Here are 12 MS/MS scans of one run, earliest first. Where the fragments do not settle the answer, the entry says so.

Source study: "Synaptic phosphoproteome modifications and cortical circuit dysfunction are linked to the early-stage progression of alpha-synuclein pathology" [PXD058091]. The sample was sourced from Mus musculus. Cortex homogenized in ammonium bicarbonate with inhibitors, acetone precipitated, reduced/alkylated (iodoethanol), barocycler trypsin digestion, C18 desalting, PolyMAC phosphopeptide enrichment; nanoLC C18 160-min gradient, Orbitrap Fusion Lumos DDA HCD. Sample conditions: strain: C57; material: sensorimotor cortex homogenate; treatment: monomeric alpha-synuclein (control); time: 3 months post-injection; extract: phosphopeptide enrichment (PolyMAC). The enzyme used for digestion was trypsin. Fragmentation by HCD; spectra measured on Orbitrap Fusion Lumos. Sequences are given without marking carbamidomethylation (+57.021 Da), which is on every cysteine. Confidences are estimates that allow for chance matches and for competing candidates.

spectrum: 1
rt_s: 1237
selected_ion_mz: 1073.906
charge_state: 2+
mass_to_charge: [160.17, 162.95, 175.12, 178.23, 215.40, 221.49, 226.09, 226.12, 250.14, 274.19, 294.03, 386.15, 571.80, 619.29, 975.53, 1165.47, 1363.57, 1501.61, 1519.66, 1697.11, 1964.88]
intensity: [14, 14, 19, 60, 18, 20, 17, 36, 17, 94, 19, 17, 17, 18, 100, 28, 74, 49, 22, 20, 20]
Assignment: SGPQCSS[Phospho]PTCQEETEDVR
Estimated probability: 0.70
Runners-up: SGPQCS[Phospho]SPTCQEETEDVR, probability 0.15
Taxon: Mus musculus
Interpreted peaks (first sequence): 175.12 [y1]; 274.19 [y2]; 386.15 [internal PQC]; 1165.47 [y9]; 1363.57 [y11]; 1519.66 [y13-H3PO4]

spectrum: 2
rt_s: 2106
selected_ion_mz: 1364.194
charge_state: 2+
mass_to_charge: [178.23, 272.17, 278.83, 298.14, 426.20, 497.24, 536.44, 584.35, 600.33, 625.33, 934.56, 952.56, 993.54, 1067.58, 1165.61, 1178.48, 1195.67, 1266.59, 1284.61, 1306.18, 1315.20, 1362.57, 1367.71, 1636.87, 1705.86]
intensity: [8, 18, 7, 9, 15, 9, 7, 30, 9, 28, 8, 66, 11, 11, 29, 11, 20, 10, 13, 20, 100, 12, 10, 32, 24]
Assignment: VTVPEAQAKS[Phospho]PTAGDKDGPTLPSKPR
Estimated probability: 0.90
Mods: phosphorylation on S10
Calculated mass: 2726.3640 Da
Backbone bonds with an ion: 7 of 25
Taxon: Mus musculus
Interpreted peaks: 272.17 [y2]; 298.14 [internal PEA]; 426.20 [internal PEAQ]; 497.24 [internal PEAQA]; 584.35 [y5]; 625.33 [internal PEAQAK]; 934.56 [y9-H2O]; 952.56 [y9]; 993.54 [b10-H3PO4]; 1067.58 [y10]; 1165.61 [y23-H3PO4++]; 1195.67 [y11]; 1315.20 [p-H3PO4++]; 1367.71 [y13]; 1636.87 [y16]; 1705.86 [y17-H3PO4]

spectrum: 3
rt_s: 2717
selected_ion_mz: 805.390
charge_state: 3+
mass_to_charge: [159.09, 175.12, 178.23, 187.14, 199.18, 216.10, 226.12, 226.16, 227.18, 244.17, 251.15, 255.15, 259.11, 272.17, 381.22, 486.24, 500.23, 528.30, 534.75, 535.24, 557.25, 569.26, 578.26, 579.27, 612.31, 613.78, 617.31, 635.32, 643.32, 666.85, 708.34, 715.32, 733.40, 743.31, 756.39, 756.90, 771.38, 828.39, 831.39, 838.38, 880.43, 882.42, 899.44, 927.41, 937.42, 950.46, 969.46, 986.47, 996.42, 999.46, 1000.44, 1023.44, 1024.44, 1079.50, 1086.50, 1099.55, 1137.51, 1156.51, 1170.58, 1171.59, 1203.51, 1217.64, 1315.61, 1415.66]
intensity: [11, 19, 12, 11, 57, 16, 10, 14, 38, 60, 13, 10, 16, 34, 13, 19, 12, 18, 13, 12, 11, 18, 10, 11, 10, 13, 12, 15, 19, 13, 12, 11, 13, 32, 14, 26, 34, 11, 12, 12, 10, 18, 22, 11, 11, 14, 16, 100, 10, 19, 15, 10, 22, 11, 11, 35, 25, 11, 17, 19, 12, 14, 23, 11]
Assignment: IIVNSHS[Phospho]PASSAAISQQDFHPK
Estimated probability: 0.75
Runners-up: IIVNS[Phospho]HSPASSAAISQQDFHPK, probability 0.20
Taxon: Mus musculus
Interpreted peaks (first sequence): 199.18 [a2]; 216.10 [internal SQ]; 226.16 [y2-H2O]; 227.18 [b2]; 244.17 [y2]; 381.22 [y3]; 500.23 [b9++]; 528.30 [y4]; 534.75 [b10-H2O++]; 535.24 [b10-NH3++]; 578.26 [b11-H2O++]; 612.31 [y11-H2O++]; 613.78 [b12-H2O++]; 643.32 [y5]; 708.34 [y13++]; 733.40 [b7-H3PO4]; 771.38 [y6]; 831.39 [b7]; 882.42 [y7-NH3]; 899.44 [y7]; 969.46 [y8-NH3]; 986.47 [y8]; 999.46 [b9]; 1086.50 [b10]; 1099.55 [y9]; 1156.51 [b11-NH3]; 1170.58 [y10]; 1171.59 [y10 isotope]; 1217.64 [b13-H3PO4]; 1315.61 [b13]

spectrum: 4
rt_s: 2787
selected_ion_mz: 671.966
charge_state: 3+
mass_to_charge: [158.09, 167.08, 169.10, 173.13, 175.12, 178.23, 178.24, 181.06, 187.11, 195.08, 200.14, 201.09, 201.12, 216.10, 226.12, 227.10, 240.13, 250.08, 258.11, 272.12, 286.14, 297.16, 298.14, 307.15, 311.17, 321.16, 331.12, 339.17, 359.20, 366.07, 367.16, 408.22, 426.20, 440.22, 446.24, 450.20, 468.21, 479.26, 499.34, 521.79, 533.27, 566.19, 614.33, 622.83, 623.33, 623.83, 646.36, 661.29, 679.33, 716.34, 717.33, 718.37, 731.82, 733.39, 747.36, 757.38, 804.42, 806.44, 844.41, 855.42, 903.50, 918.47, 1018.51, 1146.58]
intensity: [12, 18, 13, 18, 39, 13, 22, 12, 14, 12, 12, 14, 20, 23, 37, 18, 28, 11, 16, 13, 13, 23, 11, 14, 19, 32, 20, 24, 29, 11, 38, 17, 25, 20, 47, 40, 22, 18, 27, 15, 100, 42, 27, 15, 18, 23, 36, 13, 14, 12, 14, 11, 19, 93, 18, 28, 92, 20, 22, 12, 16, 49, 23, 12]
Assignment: [Gln->pyro-Glu]-QS[Phospho]SVTSQSQDVASLSSPSR
Estimated probability: 0.70
Runners-up: [Gln->pyro-Glu]-QSS[Phospho]VTSQSQDVASLSSPSR, probability 0.25
Taxon: Mus musculus
Interpreted peaks (first sequence): 158.09 [y1-NH3]; 169.10 [internal SV-H2O]; 173.13 [internal VT-CO]; 175.12 [y1]; 181.06 [b2-H3PO4]; 187.11 [internal SV]; 201.12 [internal VT]; 216.10 [internal SQ]; 272.12 [internal SSP]; 286.14 [internal DVA]; 331.12 [internal SQD]; 359.20 [y3]; 366.07 [b3]; 367.16 [b4-H3PO4]; 446.24 [y4]; 468.21 [b5-H3PO4]; 533.27 [y5]; 566.19 [b5]; 646.36 [y6]; 733.39 [y7]; 804.42 [y8]; 903.50 [y9]; 1018.51 [y10]; 1146.58 [y11]

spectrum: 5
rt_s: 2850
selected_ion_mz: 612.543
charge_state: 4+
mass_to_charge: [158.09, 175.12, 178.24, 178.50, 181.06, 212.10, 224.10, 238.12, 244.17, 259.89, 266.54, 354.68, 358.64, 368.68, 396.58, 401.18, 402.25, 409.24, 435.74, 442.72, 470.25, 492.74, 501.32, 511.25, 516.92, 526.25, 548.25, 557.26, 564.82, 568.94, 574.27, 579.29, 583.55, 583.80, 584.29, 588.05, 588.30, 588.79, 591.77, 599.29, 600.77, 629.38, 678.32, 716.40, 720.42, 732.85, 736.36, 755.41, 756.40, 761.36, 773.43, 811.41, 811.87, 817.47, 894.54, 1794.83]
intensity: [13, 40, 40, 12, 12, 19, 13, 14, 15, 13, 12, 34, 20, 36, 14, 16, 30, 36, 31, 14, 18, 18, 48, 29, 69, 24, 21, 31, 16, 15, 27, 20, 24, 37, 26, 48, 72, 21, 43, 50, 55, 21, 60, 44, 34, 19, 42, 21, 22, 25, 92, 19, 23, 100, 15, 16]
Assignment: RGAQADHFTESPLS[Phospho]PGSQVQVR
Estimated probability: 0.85
Runners-up: RGAQADHFTES[Phospho]PLSPGSQVQVR, probability 0.15
Mods: phosphorylation on S14
Calculated mass: 2446.1391 Da
Backbone bonds with an ion: 12 of 21
Interpreted peaks (first sequence): 158.09 [y1-NH3]; 175.12 [y1]; 368.68 [b7++]; 402.25 [y3]; 435.74 [y8++]; 470.25 [y9-H3PO4++]; 492.74 [b9++]; 501.32 [y4]; 548.25 [b10-H2O++]; 557.26 [b10++]; 588.05 [p-H3PO4++++]; 588.30 [p-H3PO4++++ isotope]; 591.77 [b11-H2O++]; 599.29 [b6]; 600.77 [b11++]; 629.38 [y5]; 716.40 [y6]; 736.36 [b7]; 755.41 [y7-H2O]; 756.40 [y7-NH3]; 773.43 [y7]

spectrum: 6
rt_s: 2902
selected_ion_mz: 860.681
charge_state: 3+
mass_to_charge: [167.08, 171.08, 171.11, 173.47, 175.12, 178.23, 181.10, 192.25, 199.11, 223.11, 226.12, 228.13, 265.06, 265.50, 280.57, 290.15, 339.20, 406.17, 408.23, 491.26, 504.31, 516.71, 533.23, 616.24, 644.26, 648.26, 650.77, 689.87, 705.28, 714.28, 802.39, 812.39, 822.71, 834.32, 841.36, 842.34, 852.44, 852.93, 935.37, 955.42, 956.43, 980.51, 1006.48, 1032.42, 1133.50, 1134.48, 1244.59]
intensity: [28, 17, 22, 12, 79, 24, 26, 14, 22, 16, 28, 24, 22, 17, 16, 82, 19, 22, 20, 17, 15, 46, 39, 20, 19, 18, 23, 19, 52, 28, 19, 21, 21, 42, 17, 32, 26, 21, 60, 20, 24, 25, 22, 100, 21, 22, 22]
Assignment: QSYGES[Phospho]PQLLS[Phospho]PTPTEGDQDDR
Estimated probability: 0.55
Runners-up: QS[Phospho]YGESPQLLS[Phospho]PTPTEGDQDDR, probability 0.10; QS[Phospho]YGES[Phospho]PQLLSPTPTEGDQDDR, probability 0.05
Interpreted peaks (first sequence): 175.12 [y1]; 290.15 [y2]; 339.20 [internal PQL]; 516.71 [y9++]; 533.23 [y4]; 648.26 [y5]; 705.28 [y6]; 834.32 [y7]; 935.37 [y8]; 1032.42 [y9]

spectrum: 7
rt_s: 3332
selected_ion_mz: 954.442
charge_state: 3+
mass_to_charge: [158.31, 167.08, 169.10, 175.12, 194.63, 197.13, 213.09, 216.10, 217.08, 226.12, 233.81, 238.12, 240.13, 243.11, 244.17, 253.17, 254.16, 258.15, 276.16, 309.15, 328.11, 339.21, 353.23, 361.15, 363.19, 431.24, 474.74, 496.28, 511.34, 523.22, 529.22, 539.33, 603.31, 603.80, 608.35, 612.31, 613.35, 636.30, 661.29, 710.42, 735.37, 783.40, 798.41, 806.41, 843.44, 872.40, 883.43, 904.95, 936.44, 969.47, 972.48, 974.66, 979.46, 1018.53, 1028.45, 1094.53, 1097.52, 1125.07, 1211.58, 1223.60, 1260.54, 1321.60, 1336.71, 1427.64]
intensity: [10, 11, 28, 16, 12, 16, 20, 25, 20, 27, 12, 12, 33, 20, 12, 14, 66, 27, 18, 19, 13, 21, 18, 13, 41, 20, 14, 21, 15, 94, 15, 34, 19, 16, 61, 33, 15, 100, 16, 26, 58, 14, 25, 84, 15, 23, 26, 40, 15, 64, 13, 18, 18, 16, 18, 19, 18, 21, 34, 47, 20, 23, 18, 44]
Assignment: RPVSVS[Phospho]PSSSQEISENQYAVICSEK
Estimated probability: 0.95
Mods: phosphorylation on S6
Calculated mass: 2860.2950 Da
Backbone bonds with an ion: 14 of 24
Taxon: Mus musculus
Interpreted peaks: 197.13 [internal PV]; 216.10 [internal SQ]; 217.08 [internal SE]; 243.11 [internal NQ]; 254.16 [b2]; 258.15 [y2-H2O]; 276.16 [y2]; 353.23 [b3]; 361.15 [internal ICS]; 363.19 [y3]; 511.34 [a5]; 523.22 [y4]; 539.33 [b5]; 608.35 [b6-H3PO4]; 612.31 [b12-H3PO4++]; 636.30 [y5]; 661.29 [b12++]; 735.37 [y6]; 806.41 [y7]; 872.40 [b8-H2O]; 969.47 [y8]; 979.46 [b18-H3PO4++]; 1028.45 [b18++]; 1097.52 [y9]; 1211.58 [y10]; 1223.60 [b12-H3PO4]; 1321.60 [b12]; 1336.71 [b13-H3PO4]; 1427.64 [y12]

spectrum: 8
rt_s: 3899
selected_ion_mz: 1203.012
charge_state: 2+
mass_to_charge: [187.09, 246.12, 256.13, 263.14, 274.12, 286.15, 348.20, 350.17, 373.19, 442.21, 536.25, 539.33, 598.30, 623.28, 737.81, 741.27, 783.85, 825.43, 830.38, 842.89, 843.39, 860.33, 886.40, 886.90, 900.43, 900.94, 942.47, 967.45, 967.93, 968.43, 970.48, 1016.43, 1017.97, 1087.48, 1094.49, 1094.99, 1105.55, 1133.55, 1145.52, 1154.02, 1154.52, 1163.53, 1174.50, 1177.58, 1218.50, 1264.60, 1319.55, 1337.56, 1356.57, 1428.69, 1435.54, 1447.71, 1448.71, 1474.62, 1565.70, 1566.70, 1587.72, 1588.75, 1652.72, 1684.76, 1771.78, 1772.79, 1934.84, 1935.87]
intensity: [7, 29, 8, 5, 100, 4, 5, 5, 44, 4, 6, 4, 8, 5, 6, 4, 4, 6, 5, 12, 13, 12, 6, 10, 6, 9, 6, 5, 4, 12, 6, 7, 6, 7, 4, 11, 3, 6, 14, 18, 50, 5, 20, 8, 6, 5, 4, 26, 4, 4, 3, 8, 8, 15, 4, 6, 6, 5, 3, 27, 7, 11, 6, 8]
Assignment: SWVYSPLHYSARPAS[Phospho]DGESDT
Estimated probability: 0.90
Runners-up: SWVYSPLHYSARPASDGES[Phospho]DT, probability 0.10
Mods: phosphorylation on S15
Calculated mass: 2404.0009 Da
Backbone bonds with an ion: 7 of 20
Taxon: Mus musculus
Interpreted peaks (first sequence): 246.12 [a2]; 263.14 [internal VY]; 274.12 [b2]; 286.15 [internal WV]; 348.20 [internal PLH]; 350.17 [internal VYS]; 373.19 [b3]; 536.25 [b4]; 598.30 [internal PLHYS]; 623.28 [b5]; 737.81 [y14-H3PO4++]; 842.89 [y16-H3PO4++]; 843.39 [y16-H3PO4++ isotope]; 860.33 [y9-H3PO4]; 886.40 [y17-H3PO4++]; 886.90 [y17-H3PO4++ isotope]; 900.43 [b16-H3PO4++]; 900.94 [b16-H3PO4++ isotope]; 967.93 [y18-H3PO4++]; 970.48 [b8]; 1016.43 [y10-H3PO4]; 1087.48 [y11-H3PO4]; 1094.49 [b20-H3PO4++]; 1094.99 [b20-H3PO4++ isotope]; 1105.55 [a9]; 1133.55 [b9]; 1154.02 [p-H3PO4++]; 1174.50 [y12-H3PO4]; 1337.56 [y13-H3PO4]; 1435.54 [y13]; 1447.71 [b12]; 1448.71 [b12 isotope]; 1474.62 [y14-H3PO4]; 1587.72 [y15-H3PO4]; 1684.76 [y16-H3PO4]; 1771.78 [y17-H3PO4]; 1772.79 [y17-H3PO4 isotope]; 1934.84 [y18-H3PO4]

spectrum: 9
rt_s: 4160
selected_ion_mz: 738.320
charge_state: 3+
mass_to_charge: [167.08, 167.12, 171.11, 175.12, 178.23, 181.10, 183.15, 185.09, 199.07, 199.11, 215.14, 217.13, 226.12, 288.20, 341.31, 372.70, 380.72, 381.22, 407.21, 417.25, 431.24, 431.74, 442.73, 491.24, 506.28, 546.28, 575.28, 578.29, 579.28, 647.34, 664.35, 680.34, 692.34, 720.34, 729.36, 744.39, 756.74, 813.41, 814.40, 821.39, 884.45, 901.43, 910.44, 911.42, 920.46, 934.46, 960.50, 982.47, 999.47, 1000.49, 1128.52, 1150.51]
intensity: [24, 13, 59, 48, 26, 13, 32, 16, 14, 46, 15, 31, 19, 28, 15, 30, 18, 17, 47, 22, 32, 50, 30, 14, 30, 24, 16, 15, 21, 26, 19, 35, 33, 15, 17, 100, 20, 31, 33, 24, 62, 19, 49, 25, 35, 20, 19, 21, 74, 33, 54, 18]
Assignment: TPPSNLS[Phospho]PIEDAS[Phospho]PTEELR
Estimated probability: 0.85
Runners-up: TPPS[Phospho]NLSPIEDAS[Phospho]PTEELR, probability 0.10
Mods: phosphorylation on S7 and phosphorylation on S13
Calculated mass: 2211.9338 Da
Backbone bonds with an ion: 7 of 18
Interpreted peaks (first sequence): 167.08 [internal PS-H2O]; 171.11 [a2]; 175.12 [y1]; 181.10 [b2-H2O]; 185.09 [internal PS]; 199.11 [b2]; 288.20 [y2]; 372.70 [y6++]; 407.21 [y7-H3PO4++]; 417.25 [y3]; 442.73 [y8-H3PO4++]; 546.28 [y4]; 647.34 [y5]; 744.39 [y6]; 813.41 [y7-H3PO4]; 884.45 [y8-H3PO4]; 999.47 [y9-H3PO4]; 1128.52 [y10-H3PO4]

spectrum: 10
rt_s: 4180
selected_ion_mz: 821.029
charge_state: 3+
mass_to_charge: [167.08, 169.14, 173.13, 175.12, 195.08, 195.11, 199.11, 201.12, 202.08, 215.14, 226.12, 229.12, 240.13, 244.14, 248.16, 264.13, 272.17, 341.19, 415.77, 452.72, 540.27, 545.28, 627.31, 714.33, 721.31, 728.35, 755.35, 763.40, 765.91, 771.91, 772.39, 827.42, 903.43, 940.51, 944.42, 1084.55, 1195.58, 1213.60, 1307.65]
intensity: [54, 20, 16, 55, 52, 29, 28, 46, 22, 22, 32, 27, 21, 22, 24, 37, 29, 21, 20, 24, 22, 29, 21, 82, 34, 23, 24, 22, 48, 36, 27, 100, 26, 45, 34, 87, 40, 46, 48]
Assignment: RSS[Phospho]AGS[Phospho]LESNVEGSIISSPHMR
Estimated probability: 0.25
Runners-up: RS[Phospho]SAGS[Phospho]LESNVEGSIISSPHMR, probability 0.20; RS[Phospho]S[Phospho]AGSLESNVEGSIISSPHMR, probability 0.15; RSS[Phospho]AGSLES[Phospho]NVEGSIISSPHMR, probability 0.10
Interpreted peaks (first sequence): 175.12 [y1]; 244.14 [b2]; 540.27 [y4]; 627.31 [y5]; 714.33 [y6]; 827.42 [y7]; 1084.55 [y10]; 1195.58 [y11-H2O]; 1213.60 [y11]

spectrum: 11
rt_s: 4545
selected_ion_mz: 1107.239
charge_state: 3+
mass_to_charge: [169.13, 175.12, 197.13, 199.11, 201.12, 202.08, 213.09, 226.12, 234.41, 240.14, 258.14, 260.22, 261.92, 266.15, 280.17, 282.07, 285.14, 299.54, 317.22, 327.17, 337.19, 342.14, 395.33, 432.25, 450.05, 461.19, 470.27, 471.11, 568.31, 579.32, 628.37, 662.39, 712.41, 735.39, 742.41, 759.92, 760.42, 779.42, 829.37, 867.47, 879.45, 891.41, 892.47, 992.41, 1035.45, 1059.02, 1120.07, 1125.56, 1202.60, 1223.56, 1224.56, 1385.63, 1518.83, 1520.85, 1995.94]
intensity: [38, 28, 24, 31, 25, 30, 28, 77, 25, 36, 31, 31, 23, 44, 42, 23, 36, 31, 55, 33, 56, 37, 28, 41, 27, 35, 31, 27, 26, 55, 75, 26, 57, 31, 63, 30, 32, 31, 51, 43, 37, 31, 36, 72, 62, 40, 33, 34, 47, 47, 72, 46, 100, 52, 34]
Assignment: NSS[Phospho]AITSPKGSLPPAALEPQTTVIHNPVDGIK
Estimated probability: 0.45
Runners-up: NSSAITS[Phospho]PKGSLPPAALEPQTTVIHNPVDGIK, probability 0.30; NSSAIT[Phospho]SPKGSLPPAALEPQTTVIHNPVDGIK, probability 0.05
Interpreted peaks (first sequence): 202.08 [b2]; 240.14 [internal PAA]; 258.14 [internal GSL]; 266.15 [internal PPA]; 317.22 [y3]; 327.17 [internal PQT]; 337.19 [internal PPAA]; 342.14 [b4-H3PO4]; 432.25 [y4]; 628.37 [y6]; 742.41 [y7]; 759.92 [y14++]; 760.42 [y14++ isotope]; 879.45 [y8]; 1223.56 [b12]; 1518.83 [y14]

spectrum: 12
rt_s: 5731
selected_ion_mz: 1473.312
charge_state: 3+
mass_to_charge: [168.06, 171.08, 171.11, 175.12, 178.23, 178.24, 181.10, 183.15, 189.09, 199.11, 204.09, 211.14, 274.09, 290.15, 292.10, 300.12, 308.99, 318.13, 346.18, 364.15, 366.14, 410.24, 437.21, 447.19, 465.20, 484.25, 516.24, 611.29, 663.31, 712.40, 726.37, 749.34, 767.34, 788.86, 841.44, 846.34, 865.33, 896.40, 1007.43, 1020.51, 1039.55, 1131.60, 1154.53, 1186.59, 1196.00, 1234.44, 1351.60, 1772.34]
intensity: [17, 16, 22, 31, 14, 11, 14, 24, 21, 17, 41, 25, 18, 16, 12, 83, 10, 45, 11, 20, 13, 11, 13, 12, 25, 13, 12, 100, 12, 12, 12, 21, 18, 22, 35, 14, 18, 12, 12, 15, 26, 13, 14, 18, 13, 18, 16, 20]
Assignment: TSEFPTPLFSGPLEPVACGSVISEGS[Phospho]PLTEQEESS[Phospho]PSHDR
Estimated probability: 0.30
Runners-up: TSEFPTPLFS[Phospho]GPLEPVACGSVISEGSPLTEQEESS[Phospho]PSHDR, probability 0.15; TSEFPTPLFSGPLEPVACGSVIS[Phospho]EGSPLTEQEESS[Phospho]PSHDR, probability 0.15; TSEFPTPLFSGPLEPVACGS[Phospho]VISEGSPLTEQEESS[Phospho]PSHDR, probability 0.15
Interpreted peaks (first sequence): 171.08 [b2-H2O]; 171.11 [internal VA]; 175.12 [y1]; 181.10 [internal PT-H2O]; 183.15 [internal PL-CO]; 189.09 [b2]; 199.11 [internal PT]; 211.14 [internal PL]; 290.15 [y2]; 300.12 [b3-H2O]; 318.13 [b3]; 364.15 [internal SEF]; 437.21 [a4]; 447.19 [b4-H2O]; 465.20 [b4]; 611.29 [y5]; 663.31 [b6]; 767.34 [y7-H3PO4]; 846.34 [y14++]; 865.33 [y7]; 896.40 [y8-H3PO4]; 1020.51 [b9]; 1234.44 [y10-NH3]